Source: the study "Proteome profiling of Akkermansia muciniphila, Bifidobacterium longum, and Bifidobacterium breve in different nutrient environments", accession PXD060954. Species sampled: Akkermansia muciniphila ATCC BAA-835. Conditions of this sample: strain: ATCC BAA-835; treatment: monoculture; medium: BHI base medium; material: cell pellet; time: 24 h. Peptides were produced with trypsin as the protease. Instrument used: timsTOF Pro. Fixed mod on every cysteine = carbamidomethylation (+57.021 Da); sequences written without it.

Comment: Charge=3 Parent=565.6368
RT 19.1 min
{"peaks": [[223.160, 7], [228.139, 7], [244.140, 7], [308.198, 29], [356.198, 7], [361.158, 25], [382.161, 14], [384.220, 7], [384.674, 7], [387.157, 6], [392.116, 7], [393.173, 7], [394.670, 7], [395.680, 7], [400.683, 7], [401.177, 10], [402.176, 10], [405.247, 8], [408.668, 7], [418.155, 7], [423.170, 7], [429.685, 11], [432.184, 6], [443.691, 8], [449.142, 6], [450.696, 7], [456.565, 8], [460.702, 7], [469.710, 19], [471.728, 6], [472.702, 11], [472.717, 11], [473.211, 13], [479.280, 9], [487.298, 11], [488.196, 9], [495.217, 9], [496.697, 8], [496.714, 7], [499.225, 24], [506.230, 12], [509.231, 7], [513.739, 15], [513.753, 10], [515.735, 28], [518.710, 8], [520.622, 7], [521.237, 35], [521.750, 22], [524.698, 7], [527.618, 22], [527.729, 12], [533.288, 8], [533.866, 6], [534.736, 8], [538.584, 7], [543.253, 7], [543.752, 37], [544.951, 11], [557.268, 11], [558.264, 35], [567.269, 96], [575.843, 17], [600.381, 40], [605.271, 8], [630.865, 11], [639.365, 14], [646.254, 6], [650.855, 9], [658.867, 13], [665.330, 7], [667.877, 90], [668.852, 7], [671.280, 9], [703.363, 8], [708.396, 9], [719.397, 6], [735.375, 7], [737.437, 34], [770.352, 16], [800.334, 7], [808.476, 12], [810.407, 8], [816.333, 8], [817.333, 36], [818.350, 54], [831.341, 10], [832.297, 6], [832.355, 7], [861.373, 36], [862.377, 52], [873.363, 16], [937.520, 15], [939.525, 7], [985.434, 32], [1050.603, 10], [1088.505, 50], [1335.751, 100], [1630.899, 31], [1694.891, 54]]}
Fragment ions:
m/z 487.30: y5
m/z 600.38: y6 +L
m/z 737.44: y7 +H
m/z 808.48: y8 +A
m/z 937.52: y9 +E
m/z 1050.60: y10 +L
m/z 639.37: y12++ +QV
m/z 667.88: y13++ +G
m/z 361.16: b3 +M[+15.9949]NV
m/z 658.87: y13-H2O++
m/z 1694.89: prec
Ranking: {"M[+15.9949]NVGQVLEAHLGIAAR": "99%"}
PTMs: oxidation on M1
Formula: C72H123N23O22S
Calculated monoisotopic mass: 1693.8934 Da
Explained intensity: 19%
Bonds covered: 8 of 15
Protein match: DNA-directed RNA polymerase subunit beta (rpoB, B2UQY2)
Position in protein: 1077-1092
Taxon: Akkermansia muciniphila